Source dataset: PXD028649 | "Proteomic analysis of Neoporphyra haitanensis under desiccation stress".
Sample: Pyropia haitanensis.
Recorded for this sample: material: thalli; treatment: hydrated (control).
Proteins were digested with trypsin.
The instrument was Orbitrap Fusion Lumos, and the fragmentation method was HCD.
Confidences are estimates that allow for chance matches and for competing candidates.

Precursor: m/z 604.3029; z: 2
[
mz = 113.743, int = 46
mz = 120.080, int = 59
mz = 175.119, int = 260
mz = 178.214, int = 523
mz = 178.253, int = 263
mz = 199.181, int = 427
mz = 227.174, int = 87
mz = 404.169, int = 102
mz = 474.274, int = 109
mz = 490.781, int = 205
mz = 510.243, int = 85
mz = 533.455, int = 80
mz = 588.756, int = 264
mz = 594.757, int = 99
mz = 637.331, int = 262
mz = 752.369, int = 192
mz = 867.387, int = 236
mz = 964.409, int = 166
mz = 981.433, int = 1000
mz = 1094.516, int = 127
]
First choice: LLNDDYIADR
Certainty: high
Modified residues: none
Chemical formula: C52H82N14O19
Precursor error: +2.6 ppm
Bonds covered: 7 of 9
Annotation:
[
mz = 113.743, int = 46, annotation = ?
mz = 120.080, int = 59, annotation = ?
mz = 175.119, int = 260, annotation = y1
mz = 178.214, int = 523, annotation = ?
mz = 178.253, int = 263, annotation = ?
mz = 199.181, int = 427, annotation = a2
mz = 227.174, int = 87, annotation = b2
mz = 404.169, int = 102, annotation = ?
mz = 474.274, int = 109, annotation = y4
mz = 490.781, int = 205, annotation = ?
mz = 510.243, int = 85, annotation = ?
mz = 533.455, int = 80, annotation = ?
mz = 588.756, int = 264, annotation = ?
mz = 594.757, int = 99, annotation = ?
mz = 637.331, int = 262, annotation = y5
mz = 752.369, int = 192, annotation = y6
mz = 867.387, int = 236, annotation = y7
mz = 964.409, int = 166, annotation = y8-NH3
mz = 981.433, int = 1000, annotation = y8
mz = 1094.516, int = 127, annotation = y9
]